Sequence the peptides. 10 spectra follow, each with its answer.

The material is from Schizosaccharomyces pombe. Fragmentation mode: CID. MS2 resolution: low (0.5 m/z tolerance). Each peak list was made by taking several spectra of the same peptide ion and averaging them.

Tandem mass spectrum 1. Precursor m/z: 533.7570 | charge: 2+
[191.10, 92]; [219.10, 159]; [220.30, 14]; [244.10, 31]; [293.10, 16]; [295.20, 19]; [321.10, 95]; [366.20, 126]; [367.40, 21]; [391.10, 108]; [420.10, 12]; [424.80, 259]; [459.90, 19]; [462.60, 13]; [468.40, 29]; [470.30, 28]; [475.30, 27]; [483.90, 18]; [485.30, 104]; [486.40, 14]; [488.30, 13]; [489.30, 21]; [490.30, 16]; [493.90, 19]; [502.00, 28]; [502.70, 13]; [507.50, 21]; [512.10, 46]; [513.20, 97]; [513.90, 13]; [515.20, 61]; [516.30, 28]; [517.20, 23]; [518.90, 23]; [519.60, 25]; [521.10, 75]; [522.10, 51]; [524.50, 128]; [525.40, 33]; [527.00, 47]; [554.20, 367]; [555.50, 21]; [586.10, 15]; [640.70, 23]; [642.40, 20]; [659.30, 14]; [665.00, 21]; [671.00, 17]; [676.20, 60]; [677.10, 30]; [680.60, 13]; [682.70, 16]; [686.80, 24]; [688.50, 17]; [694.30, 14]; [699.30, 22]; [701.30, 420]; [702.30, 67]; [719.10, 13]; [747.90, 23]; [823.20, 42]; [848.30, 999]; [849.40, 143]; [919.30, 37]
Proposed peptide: FAFFYM(ox)PK 0.99
Fragment matches:
191.10  a2
219.10  b2
244.10  y2
366.20  b3
367.40  b3 iso1
391.10  y3
424.80  y6++
513.20  b4
524.50  p-H2O++
554.20  y4
676.20  b5
677.10  b5 iso1
701.30  y5
702.30  y5 iso1
823.20  b6
848.30  y6
849.40  y6 iso1
919.30  y7

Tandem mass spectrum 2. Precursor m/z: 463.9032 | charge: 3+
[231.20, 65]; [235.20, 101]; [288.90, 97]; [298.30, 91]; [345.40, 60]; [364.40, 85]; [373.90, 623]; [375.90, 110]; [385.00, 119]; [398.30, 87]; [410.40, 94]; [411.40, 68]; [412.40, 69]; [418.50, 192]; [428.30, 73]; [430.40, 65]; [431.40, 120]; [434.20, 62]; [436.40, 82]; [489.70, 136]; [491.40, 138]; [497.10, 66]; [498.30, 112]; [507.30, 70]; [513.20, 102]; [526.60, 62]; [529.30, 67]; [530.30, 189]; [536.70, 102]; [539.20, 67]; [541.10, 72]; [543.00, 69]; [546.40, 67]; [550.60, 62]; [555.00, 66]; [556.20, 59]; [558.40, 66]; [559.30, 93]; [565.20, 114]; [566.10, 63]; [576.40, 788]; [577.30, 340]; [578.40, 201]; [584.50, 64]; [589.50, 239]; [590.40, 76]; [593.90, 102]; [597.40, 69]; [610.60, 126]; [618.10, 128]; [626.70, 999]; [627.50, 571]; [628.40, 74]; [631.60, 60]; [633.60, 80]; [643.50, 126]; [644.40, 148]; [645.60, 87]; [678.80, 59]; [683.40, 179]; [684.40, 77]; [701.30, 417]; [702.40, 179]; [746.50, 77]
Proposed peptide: HPFFDGIDWKK 0.99
Fragment matches:
235.20  b2
288.90  y4++
345.40  y5++
373.90  y6++
418.50  y10+++
431.40  y7++
529.30  b4
576.40  y4
577.30  y4 iso1
626.70  y10++
644.40  b5
701.30  b6
702.40  b6 iso1
746.50  y6

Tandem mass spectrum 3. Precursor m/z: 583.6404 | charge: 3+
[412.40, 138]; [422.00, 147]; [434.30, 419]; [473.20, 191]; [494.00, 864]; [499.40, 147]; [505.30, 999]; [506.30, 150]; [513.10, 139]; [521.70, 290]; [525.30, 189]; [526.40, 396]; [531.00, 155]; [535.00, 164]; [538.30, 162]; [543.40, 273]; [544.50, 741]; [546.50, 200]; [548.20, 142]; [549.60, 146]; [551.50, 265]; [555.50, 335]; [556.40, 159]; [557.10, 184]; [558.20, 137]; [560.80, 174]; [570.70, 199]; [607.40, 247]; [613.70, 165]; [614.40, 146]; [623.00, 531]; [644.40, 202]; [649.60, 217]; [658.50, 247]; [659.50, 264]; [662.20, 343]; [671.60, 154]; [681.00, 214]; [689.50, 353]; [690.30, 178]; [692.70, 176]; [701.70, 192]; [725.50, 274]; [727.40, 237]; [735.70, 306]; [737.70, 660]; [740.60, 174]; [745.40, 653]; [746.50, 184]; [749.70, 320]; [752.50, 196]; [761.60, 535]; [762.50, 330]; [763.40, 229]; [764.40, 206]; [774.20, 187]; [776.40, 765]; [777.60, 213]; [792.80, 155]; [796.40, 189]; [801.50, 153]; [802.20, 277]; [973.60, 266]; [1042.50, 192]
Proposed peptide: GTSWETTPISIAASISK 0.99
Fragment matches:
434.30  y4
494.00  y10++
505.30  y5
506.30  y5 iso1
531.00  b10++
544.50  y11++
623.00  b12++
658.50  b13++
659.50  y13++
662.20  b6
689.50  y7
749.70  b15-H2O++
752.50  y14++
776.40  y8
777.60  y8 iso1
802.20  b16++
973.60  b9

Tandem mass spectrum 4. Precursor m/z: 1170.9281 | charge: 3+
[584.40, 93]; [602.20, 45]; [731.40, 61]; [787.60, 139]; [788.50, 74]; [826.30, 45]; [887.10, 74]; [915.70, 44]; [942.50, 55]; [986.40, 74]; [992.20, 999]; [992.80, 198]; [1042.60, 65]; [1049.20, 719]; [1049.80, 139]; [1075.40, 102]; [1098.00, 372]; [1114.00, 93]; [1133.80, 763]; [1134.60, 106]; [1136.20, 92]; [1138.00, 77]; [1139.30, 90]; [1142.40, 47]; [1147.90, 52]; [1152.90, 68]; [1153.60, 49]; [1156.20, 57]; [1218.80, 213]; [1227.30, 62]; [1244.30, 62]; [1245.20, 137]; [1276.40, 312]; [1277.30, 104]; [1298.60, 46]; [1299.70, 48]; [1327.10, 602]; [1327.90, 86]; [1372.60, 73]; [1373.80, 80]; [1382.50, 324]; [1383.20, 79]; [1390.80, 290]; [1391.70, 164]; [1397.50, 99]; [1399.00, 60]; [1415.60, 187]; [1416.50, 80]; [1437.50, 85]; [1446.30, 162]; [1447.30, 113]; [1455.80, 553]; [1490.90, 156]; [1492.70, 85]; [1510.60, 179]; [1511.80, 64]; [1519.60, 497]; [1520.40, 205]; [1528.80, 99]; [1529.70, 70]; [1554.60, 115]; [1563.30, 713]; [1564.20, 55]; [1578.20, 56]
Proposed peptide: ATDVSGAEQTDVAAVLPITQEAVEEAKPITEEAK 0.90
Fragment matches:
602.20  b7
731.40  b8
787.60  y7
788.50  y7 iso1
887.10  y16++
942.50  b10-H2O
986.40  y9
992.20  y18++
1049.20  b21++
1098.00  y20++
1133.80  y21++
1218.80  y23++
1276.40  y24++
1327.10  y25++
1390.80  y26++
1397.50  b15-H2O or y13-NH3
1415.60  b15
1416.50  b15 iso1
1446.30  y27-H2O++
1490.90  y28++
1510.60  b16-H2O or y29-H2O++
1519.60  y29++
1528.80  b16
1529.70  b16 iso1

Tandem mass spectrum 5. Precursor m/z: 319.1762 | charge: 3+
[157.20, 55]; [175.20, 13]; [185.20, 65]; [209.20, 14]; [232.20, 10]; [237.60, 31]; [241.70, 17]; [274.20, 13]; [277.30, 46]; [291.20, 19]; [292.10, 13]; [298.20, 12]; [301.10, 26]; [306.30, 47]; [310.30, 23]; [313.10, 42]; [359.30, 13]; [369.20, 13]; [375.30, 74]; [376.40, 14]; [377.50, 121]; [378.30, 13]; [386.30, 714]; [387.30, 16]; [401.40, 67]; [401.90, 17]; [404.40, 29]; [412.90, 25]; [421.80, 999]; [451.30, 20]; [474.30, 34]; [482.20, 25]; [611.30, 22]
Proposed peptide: IAC(cam)HVTVR 0.99
Fragment matches:
185.20  b2
237.60  y4++
306.30  y5++
375.30  y3
376.40  y3 iso1
377.50  y6-H2O++
386.30  y6++
421.80  y7++
474.30  y4
482.20  b4
611.30  y5

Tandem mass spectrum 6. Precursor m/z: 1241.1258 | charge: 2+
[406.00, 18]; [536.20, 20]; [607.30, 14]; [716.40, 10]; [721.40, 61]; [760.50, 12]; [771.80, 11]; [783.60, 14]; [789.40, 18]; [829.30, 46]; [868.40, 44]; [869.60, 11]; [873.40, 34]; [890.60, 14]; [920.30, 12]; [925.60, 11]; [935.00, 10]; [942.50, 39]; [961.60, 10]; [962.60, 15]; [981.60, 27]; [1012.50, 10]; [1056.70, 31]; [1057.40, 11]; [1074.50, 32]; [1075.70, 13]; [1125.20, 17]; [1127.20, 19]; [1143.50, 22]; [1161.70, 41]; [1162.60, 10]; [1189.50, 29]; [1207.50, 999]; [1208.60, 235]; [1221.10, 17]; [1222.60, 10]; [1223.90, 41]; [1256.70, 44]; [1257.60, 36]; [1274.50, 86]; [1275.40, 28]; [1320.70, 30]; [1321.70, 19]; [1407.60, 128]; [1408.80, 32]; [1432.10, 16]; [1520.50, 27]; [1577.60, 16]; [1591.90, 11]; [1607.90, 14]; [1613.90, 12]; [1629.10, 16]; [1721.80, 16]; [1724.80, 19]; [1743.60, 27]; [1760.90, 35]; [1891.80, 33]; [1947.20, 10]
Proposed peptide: AIYIEGINSLSIPELFNAC(cam)NSR 0.99
Fragment matches:
536.20  y4
721.40  y6
868.40  y7
869.60  y7 iso1
981.60  y8
1056.70  b10-H2O
1074.50  b10
1075.70  b10 iso1
1143.50  b11-H2O
1161.70  b11
1162.60  b11 iso1
1189.50  y10-H2O
1207.50  y10
1208.60  y10 iso1
1256.70  b12-H2O
1274.50  b12
1275.40  b12 iso1
1320.70  y11
1321.70  y11 iso1
1407.60  y12
1520.50  y13
1760.90  b16
1891.80  y17

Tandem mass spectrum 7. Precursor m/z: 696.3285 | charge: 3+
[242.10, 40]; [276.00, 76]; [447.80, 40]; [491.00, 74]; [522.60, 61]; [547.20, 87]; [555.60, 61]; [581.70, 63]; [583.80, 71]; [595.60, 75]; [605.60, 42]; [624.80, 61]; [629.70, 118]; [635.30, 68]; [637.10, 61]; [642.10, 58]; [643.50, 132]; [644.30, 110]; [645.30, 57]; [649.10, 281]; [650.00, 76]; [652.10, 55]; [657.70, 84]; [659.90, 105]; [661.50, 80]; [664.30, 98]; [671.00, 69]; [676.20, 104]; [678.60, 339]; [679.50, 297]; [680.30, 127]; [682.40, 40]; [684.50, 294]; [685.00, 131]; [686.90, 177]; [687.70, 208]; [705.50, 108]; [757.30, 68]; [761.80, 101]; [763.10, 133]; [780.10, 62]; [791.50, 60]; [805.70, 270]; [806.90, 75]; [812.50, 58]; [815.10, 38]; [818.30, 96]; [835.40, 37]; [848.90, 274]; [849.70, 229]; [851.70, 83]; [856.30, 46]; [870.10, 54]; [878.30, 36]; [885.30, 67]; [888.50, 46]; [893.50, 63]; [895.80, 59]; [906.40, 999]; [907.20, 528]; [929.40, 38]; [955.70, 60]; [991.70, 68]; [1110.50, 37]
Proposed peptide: DC(cam)DSSILSVESHLPTAAER 0.99
Fragment matches:
276.00  b2
447.80  y8++
649.10  y12++
705.50  y13++
757.30  y7
761.80  y14++ or b14-H2O++
805.70  y15++
848.90  y16++
878.30  b8
906.40  y17++
1110.50  y10

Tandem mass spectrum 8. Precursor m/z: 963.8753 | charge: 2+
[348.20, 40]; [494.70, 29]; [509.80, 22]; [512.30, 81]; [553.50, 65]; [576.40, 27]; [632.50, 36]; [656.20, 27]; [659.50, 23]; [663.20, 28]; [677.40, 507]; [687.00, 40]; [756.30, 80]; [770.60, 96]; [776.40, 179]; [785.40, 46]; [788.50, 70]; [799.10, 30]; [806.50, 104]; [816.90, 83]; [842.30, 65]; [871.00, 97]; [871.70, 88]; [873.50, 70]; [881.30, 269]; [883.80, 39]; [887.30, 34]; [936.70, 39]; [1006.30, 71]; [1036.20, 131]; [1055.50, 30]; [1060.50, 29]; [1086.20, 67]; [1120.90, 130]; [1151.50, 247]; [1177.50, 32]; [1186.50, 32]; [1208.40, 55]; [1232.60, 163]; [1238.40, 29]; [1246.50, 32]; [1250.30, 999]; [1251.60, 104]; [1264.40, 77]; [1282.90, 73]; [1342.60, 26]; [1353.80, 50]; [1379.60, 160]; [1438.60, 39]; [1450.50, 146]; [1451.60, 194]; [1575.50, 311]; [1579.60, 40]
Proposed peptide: EM(ox)AEADLDDDEPDLGEF 0.99
Fragment matches:
348.20  b3
663.20  b6
677.40  y6
776.40  b7
806.50  y7
1006.30  b9
1036.20  y9
1151.50  y10
1246.50  y11-H2O
1250.30  b11
1264.40  y11
1379.60  y12
1450.50  y13
1575.50  b14
1579.60  y14

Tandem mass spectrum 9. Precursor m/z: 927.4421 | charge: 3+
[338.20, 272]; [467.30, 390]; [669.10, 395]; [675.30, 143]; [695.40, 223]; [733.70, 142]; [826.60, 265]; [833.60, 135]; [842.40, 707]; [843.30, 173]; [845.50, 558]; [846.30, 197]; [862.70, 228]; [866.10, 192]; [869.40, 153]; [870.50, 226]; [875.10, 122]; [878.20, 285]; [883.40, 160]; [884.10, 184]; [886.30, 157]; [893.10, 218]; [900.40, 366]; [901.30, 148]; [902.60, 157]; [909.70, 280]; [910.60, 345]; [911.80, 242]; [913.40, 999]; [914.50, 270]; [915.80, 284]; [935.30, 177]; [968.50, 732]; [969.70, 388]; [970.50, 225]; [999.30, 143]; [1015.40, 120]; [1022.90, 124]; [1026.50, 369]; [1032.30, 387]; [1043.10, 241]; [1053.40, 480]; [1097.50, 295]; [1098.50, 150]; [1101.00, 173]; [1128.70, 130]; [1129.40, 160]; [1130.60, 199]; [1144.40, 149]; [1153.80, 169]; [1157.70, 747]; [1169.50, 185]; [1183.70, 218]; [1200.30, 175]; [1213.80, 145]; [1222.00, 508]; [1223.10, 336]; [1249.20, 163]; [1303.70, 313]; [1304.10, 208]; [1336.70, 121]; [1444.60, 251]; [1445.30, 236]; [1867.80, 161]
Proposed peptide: DVAEM(ox)LGIGNLADEPAAAIAM(ox)DLEYR 0.99
Fragment matches:
338.20  y2
467.30  y3
669.10  y12++
675.30  b6
695.40  y5
733.70  y13++
826.60  y15++
833.60  b17-H2O++
842.40  y6
843.30  y6 iso1
845.50  b8
878.20  b18++
883.40  y16++
913.40  y7
914.50  y7 iso1
968.50  y18++
1026.50  y8
1053.40  y20++
1097.50  y9
1098.50  y9 iso1
1101.00  b22++
1157.70  b23++
1183.70  y22++
1222.00  b24++
1303.70  b25++
1336.70  y12
1444.60  b14
1867.80  b19

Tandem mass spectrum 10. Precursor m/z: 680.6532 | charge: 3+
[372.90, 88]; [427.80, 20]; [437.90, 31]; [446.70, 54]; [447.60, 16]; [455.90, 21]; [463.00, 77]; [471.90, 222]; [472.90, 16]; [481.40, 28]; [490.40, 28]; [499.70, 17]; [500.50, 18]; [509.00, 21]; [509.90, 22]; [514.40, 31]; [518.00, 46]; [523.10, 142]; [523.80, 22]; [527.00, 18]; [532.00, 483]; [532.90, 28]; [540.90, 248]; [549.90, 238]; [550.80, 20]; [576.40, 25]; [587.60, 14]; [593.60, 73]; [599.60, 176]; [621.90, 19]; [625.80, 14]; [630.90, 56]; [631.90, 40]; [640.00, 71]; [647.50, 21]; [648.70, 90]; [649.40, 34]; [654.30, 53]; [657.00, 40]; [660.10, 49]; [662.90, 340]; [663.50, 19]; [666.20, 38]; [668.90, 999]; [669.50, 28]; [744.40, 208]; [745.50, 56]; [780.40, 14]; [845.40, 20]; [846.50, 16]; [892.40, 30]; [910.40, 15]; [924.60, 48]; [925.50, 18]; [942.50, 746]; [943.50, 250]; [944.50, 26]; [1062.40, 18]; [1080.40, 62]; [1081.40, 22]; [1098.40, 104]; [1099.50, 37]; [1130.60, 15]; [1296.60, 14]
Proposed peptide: EPHGSTGPM(ox)STPTPALNSSR 0.99
Fragment matches:
372.90  y7++
455.90  b9++
471.90  y9++
540.90  b11-H2O++
549.90  b11++
576.40  y5
599.60  y18-H2O+++ or y18-NH3+++
647.50  y6
648.70  b13++
666.20  b7
744.40  y7
745.50  y7 iso1
892.40  b9-H2O
942.50  y9
943.50  y9 iso1
1080.40  b11-H2O
1081.40  b11-H2O iso1
1098.40  b11
1099.50  b11 iso1
1130.60  y11
1296.60  b13